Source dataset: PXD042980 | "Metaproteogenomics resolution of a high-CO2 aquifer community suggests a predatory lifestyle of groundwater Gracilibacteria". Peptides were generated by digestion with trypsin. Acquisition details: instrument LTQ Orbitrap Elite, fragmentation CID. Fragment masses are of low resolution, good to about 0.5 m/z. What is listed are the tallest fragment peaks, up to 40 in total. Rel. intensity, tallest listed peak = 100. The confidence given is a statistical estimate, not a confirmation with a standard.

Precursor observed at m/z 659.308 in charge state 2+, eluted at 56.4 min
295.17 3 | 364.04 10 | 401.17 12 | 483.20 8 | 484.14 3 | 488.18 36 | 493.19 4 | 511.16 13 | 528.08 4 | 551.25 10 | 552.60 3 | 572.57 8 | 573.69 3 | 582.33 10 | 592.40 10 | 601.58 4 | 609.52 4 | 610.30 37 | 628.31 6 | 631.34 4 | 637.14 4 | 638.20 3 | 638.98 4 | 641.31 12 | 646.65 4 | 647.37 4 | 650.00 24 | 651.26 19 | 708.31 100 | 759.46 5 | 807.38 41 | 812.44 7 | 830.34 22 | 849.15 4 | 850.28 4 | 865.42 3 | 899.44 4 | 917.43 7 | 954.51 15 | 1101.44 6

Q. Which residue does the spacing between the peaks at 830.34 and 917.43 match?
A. For a gap of 87.09, the match is serine (S), with residue mass 87.03.

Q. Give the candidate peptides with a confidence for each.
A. TDFFVGYSPER 0.99

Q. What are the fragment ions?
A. 708.31 -> y_6; 807.38 -> y_7; 610.30 -> b_5; 488.18 -> y_4; 830.34 -> b_7; 651.26 -> y_5; 954.51 -> y_8; 511.16 -> b_4; 401.17 -> y_3; 582.33 -> a_5; 551.25 -> y_9^2; 364.04 -> b_3; 483.20 -> a_4; 917.43 -> b_8; 812.44 -> b_7-H2O; 1101.44 -> y_9; 899.44 -> b_8-H2O; 493.19 -> b_4-H2O